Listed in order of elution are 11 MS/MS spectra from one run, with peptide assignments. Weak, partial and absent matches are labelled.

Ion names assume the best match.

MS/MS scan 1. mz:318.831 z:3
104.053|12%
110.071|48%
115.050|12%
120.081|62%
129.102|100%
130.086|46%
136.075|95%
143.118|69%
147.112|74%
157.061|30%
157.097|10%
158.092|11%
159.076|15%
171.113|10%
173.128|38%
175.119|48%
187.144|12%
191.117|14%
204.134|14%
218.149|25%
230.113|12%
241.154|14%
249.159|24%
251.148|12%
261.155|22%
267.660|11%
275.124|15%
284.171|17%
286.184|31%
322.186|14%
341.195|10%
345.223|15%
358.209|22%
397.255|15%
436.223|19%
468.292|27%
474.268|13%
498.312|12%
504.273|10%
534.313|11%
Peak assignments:
imm(H) 110.071
imm(F) 120.081
y1-H2O 129.102
y1-NH3 130.086
y1 147.112
y4(2+) 267.660
y5(2+) 341.195
y3 397.255
y4 534.313
Rank 1: SDAFHHLK (98%)
Theoretical neutral mass: 953.4719 Da | Cleavages seen: 4 of 7 | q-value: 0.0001

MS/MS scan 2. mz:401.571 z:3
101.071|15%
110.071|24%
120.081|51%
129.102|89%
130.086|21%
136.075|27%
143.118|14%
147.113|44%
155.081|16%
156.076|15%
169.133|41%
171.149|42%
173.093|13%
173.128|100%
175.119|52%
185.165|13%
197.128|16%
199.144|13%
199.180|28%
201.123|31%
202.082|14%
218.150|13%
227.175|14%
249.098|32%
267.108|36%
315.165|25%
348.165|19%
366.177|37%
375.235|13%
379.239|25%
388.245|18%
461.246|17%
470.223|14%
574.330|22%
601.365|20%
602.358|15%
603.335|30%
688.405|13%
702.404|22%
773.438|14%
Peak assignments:
y1-H2O 129.102
y1-NH3 130.086
y1 147.113
a2 173.128
b2 201.123
y7 773.438
Rank 1: TVTKEEALAIK (90%)
Theoretical neutral mass: 1201.6918 Da | Cleavages seen: 3 of 10 | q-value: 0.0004

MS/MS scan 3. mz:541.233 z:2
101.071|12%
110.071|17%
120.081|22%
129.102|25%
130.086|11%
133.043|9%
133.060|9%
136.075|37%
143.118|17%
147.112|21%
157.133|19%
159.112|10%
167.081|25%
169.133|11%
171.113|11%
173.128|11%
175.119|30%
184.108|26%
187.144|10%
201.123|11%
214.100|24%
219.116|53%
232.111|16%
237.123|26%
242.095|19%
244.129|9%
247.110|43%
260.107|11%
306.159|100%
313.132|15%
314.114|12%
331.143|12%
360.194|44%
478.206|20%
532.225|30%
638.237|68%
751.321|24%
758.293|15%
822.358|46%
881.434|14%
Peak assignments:
a1 101.071
imm(C(cam)) 133.043
y1 175.119
a2 232.111
b2-H2O 242.095
b2 260.107
y2 306.159
b3-H2O 313.132
b3-NH3 314.114
b3 331.143
y4 478.206
prec-H2O(2+) 532.225
y5 638.237
y6 751.321
b7-H2O 758.293
y7 822.358
Rank 1: QMAIC(+57.02)GDMR (99%)
Theoretical neutral mass: 1080.4515 Da | Cleavages seen: 6 of 8 | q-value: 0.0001

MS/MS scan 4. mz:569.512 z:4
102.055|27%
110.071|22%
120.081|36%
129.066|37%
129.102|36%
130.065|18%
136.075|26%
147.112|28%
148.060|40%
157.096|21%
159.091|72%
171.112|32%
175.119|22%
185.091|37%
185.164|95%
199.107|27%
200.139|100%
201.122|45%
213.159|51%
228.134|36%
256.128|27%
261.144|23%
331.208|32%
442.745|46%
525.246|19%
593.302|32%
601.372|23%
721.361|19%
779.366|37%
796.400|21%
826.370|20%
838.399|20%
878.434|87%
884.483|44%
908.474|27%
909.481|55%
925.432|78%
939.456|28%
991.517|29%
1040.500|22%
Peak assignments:
imm(H) 110.071
imm(F) 120.081
imm(W) 159.091
y1 175.119
y3 331.208
b11-H2O(2+) 525.246
y5 593.302
y7 721.361
Rank 1: HFKPQGGNGGSAWDDGAFDGVR (60%); another sequence or form (40%)

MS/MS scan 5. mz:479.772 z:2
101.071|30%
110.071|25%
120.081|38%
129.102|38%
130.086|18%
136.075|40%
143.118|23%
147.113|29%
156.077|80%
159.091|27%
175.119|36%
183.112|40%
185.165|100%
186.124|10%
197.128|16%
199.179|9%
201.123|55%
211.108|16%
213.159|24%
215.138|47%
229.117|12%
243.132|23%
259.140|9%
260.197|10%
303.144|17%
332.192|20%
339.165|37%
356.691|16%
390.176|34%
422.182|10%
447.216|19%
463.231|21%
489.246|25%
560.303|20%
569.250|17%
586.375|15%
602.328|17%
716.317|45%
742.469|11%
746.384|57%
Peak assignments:
imm(Q) 101.071
y1-H2O 129.102
y1-NH3 130.086
y1 147.113
imm(W) 159.091
a2 185.165
b2 213.159
y3 332.192
y4 447.216
y5 560.303
y6 746.384
Rank 1: LVWLDGQK (99%)
Theoretical neutral mass: 957.5284 Da | Cleavages seen: 5 of 7 | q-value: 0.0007

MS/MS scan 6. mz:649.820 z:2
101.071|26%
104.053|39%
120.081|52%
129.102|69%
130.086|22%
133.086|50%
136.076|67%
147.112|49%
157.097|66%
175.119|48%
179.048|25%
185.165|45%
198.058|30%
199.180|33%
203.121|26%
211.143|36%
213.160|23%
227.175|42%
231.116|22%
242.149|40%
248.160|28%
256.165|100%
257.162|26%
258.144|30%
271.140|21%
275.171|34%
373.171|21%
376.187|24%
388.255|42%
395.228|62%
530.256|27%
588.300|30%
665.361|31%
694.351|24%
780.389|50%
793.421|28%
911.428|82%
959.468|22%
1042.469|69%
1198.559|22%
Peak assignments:
imm(M) 104.053
imm(F) 120.081
a2 129.102
y1-NH3 130.086
y1 147.112
b2 157.097
int(VM-CO) 203.121
int(VM) 231.116
y2 248.160
b3 256.165
int(NGV) 271.140
y3 395.228
y6 665.361
y7 780.389
y8 911.428
y9 1042.469
y11 1198.559
Rank 1: VGVMMDNGVFTK with an M+1 precursor (90%)
Theoretical neutral mass: 1296.6206 Da | Cleavages seen: 9 of 11

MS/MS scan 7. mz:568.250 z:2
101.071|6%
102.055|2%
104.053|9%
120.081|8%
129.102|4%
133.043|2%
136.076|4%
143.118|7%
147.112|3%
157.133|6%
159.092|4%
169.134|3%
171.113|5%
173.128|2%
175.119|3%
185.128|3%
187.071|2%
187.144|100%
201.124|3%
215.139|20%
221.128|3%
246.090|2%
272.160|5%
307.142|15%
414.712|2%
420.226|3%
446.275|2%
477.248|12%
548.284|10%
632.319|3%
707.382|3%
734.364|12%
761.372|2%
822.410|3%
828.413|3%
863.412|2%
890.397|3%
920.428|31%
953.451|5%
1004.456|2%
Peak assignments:
imm(E) 102.055
imm(M) 104.053
imm(F) 120.081
imm(Y) 136.076
y1 175.119
b2 246.090
y4 632.319
y5 761.372
y6 890.397
y7 1004.456
Rank 1: MNEEYFFR (90%)
Theoretical neutral mass: 1134.4804 Da | Cleavages seen: 5 of 7 | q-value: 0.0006
Probably mixed in: TLGEWAGLC(+57.02)K (2+, m/z 567.79): y1 147.112, b2 215.139, b3 272.160, y2 307.142, y3 420.226, y4 477.248, y5 548.284, y6 734.364, y7 863.412, y8 920.428

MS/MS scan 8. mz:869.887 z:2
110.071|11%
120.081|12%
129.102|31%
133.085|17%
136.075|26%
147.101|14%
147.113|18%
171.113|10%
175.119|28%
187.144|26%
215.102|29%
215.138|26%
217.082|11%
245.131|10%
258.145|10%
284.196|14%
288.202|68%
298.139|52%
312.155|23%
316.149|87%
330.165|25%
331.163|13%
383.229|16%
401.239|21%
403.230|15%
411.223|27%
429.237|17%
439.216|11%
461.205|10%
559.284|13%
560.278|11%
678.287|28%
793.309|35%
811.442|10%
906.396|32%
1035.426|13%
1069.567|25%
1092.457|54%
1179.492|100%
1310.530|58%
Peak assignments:
y1 175.119
int(TL-CO) 187.144
b2 215.102
int(TL) 215.138
int(DT) 217.082
int(LM) 245.131
y2 288.202
b3-H2O 298.139
int(DTL-H2O) 312.155
b3 316.149
int(DTL) 330.165
a4 401.239
y3 403.230
b4-H2O 411.223
b4 429.237
int(DTLM) 461.205
b5 560.278
y5 678.287
y6 793.309
y7 906.396
y8 1035.426
y9 1092.457
y10 1179.492
y11 1310.530
Rank 1: VDTLMSGEIDC(+57.02)DDLR (99%)
Theoretical neutral mass: 1737.7550 Da | Cleavages seen: 12 of 14 | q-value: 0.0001

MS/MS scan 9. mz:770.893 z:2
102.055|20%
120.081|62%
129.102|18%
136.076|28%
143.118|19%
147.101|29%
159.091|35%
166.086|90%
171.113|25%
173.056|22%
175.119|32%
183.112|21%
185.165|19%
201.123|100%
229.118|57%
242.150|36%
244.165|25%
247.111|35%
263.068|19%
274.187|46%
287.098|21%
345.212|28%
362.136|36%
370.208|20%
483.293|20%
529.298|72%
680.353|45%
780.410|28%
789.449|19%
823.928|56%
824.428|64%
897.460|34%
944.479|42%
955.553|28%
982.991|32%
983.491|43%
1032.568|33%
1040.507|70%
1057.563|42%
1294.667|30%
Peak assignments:
imm(F) 120.081
y1-H2O 129.102
b2-CH4SO 183.112
b2 247.111
y3 345.212
b3 362.136
y5 529.298
y7 789.449
y10 1032.568
y12 1294.667
Rank 1: VM(+15.99)DFGSVFLPSPTK (90%)
Theoretical neutral mass: 1539.7643 Da | Cleavages seen: 6 of 13 | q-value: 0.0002

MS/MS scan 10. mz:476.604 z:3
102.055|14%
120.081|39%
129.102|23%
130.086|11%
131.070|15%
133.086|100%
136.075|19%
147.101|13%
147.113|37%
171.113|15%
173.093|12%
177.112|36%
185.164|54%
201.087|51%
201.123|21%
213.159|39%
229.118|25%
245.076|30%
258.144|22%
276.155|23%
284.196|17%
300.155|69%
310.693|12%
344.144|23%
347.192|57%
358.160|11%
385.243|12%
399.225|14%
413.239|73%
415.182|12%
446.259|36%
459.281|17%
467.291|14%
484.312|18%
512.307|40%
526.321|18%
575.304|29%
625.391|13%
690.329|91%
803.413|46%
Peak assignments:
imm(E) 102.055
y1-H2O 129.102
y1-NH3 130.086
y1 147.113
int(VA) 171.113
int(AE-CO) 173.093
a2 185.164
int(AE) 201.087
int(EV-CO) 201.123
b2 213.159
int(EV) 229.118
int(DE) 245.076
y2-H2O 258.144
y2 276.155
b3 284.196
int(VAE) 300.155
int(DEV) 344.144
y3 347.192
int(LDE) 358.160
a4 385.243
int(VAEV) 399.225
b4 413.239
int(DEVA) 415.182
y4 446.259
a5 484.312
b5 512.307
y5 575.304
b6 625.391
y6 690.329
y7 803.413
Rank 1: LVAEVLLDEVAEK (99%)
Theoretical neutral mass: 1426.7919 Da | Cleavages seen: 11 of 12 | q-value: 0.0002

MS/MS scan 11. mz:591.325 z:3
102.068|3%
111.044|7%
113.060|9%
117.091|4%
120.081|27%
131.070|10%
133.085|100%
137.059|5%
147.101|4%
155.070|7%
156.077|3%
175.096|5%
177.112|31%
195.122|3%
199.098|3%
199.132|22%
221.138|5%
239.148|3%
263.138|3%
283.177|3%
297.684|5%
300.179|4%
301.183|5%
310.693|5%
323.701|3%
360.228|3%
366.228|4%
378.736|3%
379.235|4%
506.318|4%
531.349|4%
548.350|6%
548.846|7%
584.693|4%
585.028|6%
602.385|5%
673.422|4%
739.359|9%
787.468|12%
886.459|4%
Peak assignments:
imm(F) 120.081
y5 531.349
y6 602.385
y7 673.422
b7 739.359
y8 787.468
Rank 1: VPDLAENFVNAAASLLK (90%)
Theoretical neutral mass: 1770.9516 Da | Cleavages seen: 5 of 16 | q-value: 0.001

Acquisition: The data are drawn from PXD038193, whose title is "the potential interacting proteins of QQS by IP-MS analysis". Sample source (organism): Arabidopsis thaliana. Recorded for this sample: material: anthers; time: flower stage 12-15; genotype: QQS overexpression (35S:QQS-GFP); extract: anti-GFP immunoprecipitation. For digestion, trypsin was used. Peptides were fragmented with HCD and the spectra were recorded on LTQ.